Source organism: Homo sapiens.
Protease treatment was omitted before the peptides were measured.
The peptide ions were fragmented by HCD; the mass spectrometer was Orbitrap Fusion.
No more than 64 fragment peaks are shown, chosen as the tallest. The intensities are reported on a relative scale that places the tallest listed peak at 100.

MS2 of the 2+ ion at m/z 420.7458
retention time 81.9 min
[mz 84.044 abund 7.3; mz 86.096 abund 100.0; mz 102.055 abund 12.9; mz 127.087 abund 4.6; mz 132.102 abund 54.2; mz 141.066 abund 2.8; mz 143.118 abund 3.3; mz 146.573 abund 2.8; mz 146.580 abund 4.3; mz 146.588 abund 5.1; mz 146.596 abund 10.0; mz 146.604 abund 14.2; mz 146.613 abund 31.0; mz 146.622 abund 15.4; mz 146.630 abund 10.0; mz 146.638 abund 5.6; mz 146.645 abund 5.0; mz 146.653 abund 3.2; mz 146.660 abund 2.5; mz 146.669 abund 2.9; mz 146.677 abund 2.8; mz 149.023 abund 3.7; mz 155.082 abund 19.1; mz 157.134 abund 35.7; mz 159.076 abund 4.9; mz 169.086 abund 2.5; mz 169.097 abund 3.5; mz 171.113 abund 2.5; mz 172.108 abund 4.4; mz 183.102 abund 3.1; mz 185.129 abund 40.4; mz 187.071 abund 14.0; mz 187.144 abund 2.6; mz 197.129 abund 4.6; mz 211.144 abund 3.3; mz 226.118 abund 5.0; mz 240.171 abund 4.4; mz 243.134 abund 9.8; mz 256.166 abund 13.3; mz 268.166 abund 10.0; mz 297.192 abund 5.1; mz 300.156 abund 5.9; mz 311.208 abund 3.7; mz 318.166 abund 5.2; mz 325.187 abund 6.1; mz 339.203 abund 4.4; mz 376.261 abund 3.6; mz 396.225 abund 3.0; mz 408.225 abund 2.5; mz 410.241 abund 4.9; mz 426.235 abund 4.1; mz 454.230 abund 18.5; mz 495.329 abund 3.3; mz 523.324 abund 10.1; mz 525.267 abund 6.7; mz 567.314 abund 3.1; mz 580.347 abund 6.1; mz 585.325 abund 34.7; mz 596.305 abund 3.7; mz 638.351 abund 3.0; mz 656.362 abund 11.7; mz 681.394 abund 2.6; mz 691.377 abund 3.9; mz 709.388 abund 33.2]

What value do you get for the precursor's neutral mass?
Applying (m/z − 1.00728) × 2 yields 839.477 Da.

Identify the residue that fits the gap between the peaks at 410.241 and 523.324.
Delta = 113.083; match: leucine or isoleucine (L/I) (residue mass 113.084).

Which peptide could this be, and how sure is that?
1. ALAPGLGEL (confidence 0.99)

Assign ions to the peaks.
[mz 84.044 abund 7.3 imm(E-18); mz 86.096 abund 100.0 imm(L/I); mz 102.055 abund 12.9 imm(E); mz 127.087 abund 4.6 int(PG-28); mz 132.102 abund 54.2 y_1; mz 141.066 abund 2.8 unassigned; mz 143.118 abund 3.3 int(GL-28); mz 146.573 abund 2.8 unassigned; mz 146.580 abund 4.3 unassigned; mz 146.588 abund 5.1 unassigned; mz 146.596 abund 10.0 unassigned; mz 146.604 abund 14.2 unassigned; mz 146.613 abund 31.0 unassigned; mz 146.622 abund 15.4 unassigned; mz 146.630 abund 10.0 unassigned; mz 146.638 abund 5.6 unassigned; mz 146.645 abund 5.0 unassigned; mz 146.653 abund 3.2 unassigned; mz 146.660 abund 2.5 unassigned; mz 146.669 abund 2.9 unassigned; mz 146.677 abund 2.8 unassigned; mz 149.023 abund 3.7 unassigned; mz 155.082 abund 19.1 int(PG); mz 157.134 abund 35.7 a_2; mz 159.076 abund 4.9 int(GE-28); mz 169.086 abund 2.5 unassigned; mz 169.097 abund 3.5 int(AP); mz 171.113 abund 2.5 int(GL); mz 172.108 abund 4.4 unassigned; mz 183.102 abund 3.1 unassigned; mz 185.129 abund 40.4 b_2; mz 187.071 abund 14.0 int(GE); mz 187.144 abund 2.6 unassigned; mz 197.129 abund 4.6 unassigned; mz 211.144 abund 3.3 unassigned; mz 226.118 abund 5.0 int(APG); mz 240.171 abund 4.4 unassigned; mz 243.134 abund 9.8 y_2-18; mz 256.166 abund 13.3 b_3; mz 268.166 abund 10.0 int(PGL); mz 297.192 abund 5.1 unassigned; mz 300.156 abund 5.9 y_3-18; mz 311.208 abund 3.7 unassigned; mz 318.166 abund 5.2 y_3; mz 325.187 abund 6.1 int(PGLG); mz 339.203 abund 4.4 int(LAPG); mz 376.261 abund 3.6 unassigned; mz 396.225 abund 3.0 unassigned; mz 408.225 abund 2.5 unassigned; mz 410.241 abund 4.9 b_5; mz 426.235 abund 4.1 unassigned; mz 454.230 abund 18.5 int(PGLGE); mz 495.329 abund 3.3 a_6; mz 523.324 abund 10.1 b_6; mz 525.267 abund 6.7 unassigned; mz 567.314 abund 3.1 y_6-18; mz 580.347 abund 6.1 b_7; mz 585.325 abund 34.7 y_6; mz 596.305 abund 3.7 unassigned; mz 638.351 abund 3.0 y_7-18; mz 656.362 abund 11.7 y_7; mz 681.394 abund 2.6 a_8; mz 691.377 abund 3.9 b_8-18; mz 709.388 abund 33.2 b_8]